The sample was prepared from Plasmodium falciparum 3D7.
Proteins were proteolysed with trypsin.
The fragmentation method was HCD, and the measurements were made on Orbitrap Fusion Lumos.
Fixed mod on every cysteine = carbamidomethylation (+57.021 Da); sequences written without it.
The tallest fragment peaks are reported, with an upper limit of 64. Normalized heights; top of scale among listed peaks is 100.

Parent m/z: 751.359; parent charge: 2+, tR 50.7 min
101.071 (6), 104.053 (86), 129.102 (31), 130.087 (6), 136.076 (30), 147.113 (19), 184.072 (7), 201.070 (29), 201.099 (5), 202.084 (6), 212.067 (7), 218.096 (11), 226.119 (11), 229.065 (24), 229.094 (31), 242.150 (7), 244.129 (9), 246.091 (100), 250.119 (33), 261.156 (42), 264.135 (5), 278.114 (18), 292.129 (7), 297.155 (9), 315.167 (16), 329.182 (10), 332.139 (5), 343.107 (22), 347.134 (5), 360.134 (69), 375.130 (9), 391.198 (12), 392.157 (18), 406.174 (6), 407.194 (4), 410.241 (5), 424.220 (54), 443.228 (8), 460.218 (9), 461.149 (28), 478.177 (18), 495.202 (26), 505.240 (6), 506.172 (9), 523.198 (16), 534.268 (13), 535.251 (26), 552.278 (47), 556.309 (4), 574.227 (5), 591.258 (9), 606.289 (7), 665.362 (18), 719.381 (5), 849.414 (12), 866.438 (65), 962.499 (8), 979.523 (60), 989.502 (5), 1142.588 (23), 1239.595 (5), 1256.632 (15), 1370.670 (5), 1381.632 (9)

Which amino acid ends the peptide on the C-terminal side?
K, that is, lysine.

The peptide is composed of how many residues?
A total of 12 residues.

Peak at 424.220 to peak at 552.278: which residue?
The spacing of 128.058 matches glutamine (Q), whose residue mass is 128.059.

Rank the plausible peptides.
- MNNYLNSIQYNK (confidence 99%)

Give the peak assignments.
101.071 = imm Q | 104.053 = imm M | 129.102 = y1-18 | 130.087 = y1-17 | 136.076 = imm Y | 147.113 = y1 | 184.072 = int. NS-18 | 201.099 = int. NN-28 | 202.084 = int. NS | 218.096 = a2 | 229.065 = b2-17 | 229.094 = int. NN | 242.150 = int. IQ | 244.129 = y2-17 | 246.091 = b2 | 250.119 = int. NY-28 | 261.156 = y2 | 264.135 = int. QY-28 | 278.114 = int. NY | 292.129 = int. QY | 297.155 = int. LNS-18 | 315.167 = int. LNS | 329.182 = int. SIQ | 332.139 = a3 | 343.107 = b3-17 | 360.134 = b3 | 391.198 = int. NYL | 392.157 = int. NNY | 406.174 = int. QYN | 407.194 = y3-17 | 424.220 = y3 | 443.228 = int. NSIQ | 495.202 = a4 | 505.240 = int. NNYL | 506.172 = b4-17 | 523.198 = b4 | 534.268 = y4-18 | 535.251 = y4-17 | 552.278 = y4 | 665.362 = y5 | 849.414 = y7-17 | 866.438 = y7 | 962.499 = y8-17 | 979.523 = y8 | 1142.588 = y9 | 1239.595 = y10-17 | 1256.632 = y10 | 1370.670 = y11

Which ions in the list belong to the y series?
y1, y2, y3, y4, y5, y7, y8, y9, y10 and y11.

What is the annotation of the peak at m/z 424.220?
m/z 424.220 represents y3, namely the last 3 residues (YNK), charge 1+.

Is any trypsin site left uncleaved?
There are none.